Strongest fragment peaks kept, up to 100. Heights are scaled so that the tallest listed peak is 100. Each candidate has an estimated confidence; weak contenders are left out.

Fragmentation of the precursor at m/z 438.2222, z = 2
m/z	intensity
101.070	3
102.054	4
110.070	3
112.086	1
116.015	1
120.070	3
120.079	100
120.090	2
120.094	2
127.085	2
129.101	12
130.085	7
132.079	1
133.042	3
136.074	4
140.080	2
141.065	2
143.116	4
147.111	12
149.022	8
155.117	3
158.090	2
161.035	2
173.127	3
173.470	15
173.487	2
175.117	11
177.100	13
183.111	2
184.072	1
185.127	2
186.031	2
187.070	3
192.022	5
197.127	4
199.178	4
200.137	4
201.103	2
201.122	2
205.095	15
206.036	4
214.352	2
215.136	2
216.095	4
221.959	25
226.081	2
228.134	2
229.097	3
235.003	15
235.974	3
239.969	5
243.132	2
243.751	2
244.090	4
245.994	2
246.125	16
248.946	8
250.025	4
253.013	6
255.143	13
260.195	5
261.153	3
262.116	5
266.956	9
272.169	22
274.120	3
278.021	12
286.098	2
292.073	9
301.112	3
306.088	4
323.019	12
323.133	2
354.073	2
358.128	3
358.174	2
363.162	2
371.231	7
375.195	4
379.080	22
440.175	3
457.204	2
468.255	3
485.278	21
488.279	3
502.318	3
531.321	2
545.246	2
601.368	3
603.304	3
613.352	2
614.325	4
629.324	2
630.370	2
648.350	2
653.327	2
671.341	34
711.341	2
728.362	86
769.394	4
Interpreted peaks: y1 +R at 175.12, y2 +P at 272.17, y4 +NV at 485.28, y5 +E at 614.33, y6 +G at 671.34, y7 +G at 728.36, b2 +FG at 205.10, b3 +G at 262.12, y1-NH3 at 158.09, y2-NH3 at 255.14, y4-NH3 at 468.26, y6-H2O at 653.33, y7-NH3 at 711.34, a2 at 177.10, int GE at 187.07, int VP at 197.13, int EN-CO at 216.10, int EN-H2O at 226.08, int EN at 244.09, int GEN at 301.11, Imm-E at 102.05, Imm-R-NH3 at 112.09, Imm-F at 120.08
ID: FGGENVPR
Conf.: very high
Other candidates: none close
Mods: none
Elemental formula: C38H58N12O12
Precursor error: +0.2 ppm
Matched intensity: 50%
From protein: Filamin-B (H4Q32_023159, A0ABQ8M7X5)
Organism: Labeo rohita
Neutral mass: 874.430 Da

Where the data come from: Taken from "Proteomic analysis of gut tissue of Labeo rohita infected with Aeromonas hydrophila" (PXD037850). The sample under study is from Labeo rohita. SDS lysis, FASP trypsin digestion, C18 tip cleanup; 1 ug peptides on Easy-nLC 1200 with Orbitrap Fusion, 120 min gradient, DDA, label-free quantification. Digestion was done with trypsin. The spectra come from Orbitrap Fusion, and fragmentation was by HCD.